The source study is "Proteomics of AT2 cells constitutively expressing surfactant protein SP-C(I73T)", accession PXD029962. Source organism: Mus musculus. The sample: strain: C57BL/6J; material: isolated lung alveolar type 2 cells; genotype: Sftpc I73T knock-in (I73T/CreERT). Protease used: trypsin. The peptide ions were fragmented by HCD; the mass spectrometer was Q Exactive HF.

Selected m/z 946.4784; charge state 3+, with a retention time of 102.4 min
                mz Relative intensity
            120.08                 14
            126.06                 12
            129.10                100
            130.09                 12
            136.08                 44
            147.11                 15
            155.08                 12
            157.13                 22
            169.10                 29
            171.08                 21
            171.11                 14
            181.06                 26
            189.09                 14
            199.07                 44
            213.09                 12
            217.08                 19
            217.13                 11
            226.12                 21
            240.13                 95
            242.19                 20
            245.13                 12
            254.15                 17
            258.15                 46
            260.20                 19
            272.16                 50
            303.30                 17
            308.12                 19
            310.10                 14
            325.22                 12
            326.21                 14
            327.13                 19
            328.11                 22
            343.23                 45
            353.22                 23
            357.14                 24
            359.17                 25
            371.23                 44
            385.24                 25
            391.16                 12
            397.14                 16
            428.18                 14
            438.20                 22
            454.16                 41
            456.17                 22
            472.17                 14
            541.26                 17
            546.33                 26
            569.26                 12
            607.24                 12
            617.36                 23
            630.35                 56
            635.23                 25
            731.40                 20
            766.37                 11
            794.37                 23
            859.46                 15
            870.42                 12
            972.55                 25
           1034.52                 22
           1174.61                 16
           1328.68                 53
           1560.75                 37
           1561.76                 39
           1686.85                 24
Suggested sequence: VSAILPGAPDNELPSNEVFQEPEEKK, probability 60%
Precursor neutral mass: 2836.413 Da
Fragment ions:
120.08: imm. F
129.10: y1-H2O
130.09: y1-NH3
147.11: y1
169.10: b2-H2O
226.12: internal-PGA
240.13: b3-H2O
254.15: internal-SAI-H2O
258.15: b3
272.16: internal-SAI
327.13: internal-PDN
343.23: a4
353.22: b4-H2O
371.23: b4
385.24: internal-SAIL
428.18: internal-PSNE
438.20: internal-PGAPD
456.17: internal-PDNE
569.26: internal-PDNEL
630.35: y5
870.42: y7-NH3
1034.52: y8
1560.75: y13
1561.76: y13 isotope
1686.85: b17-H2O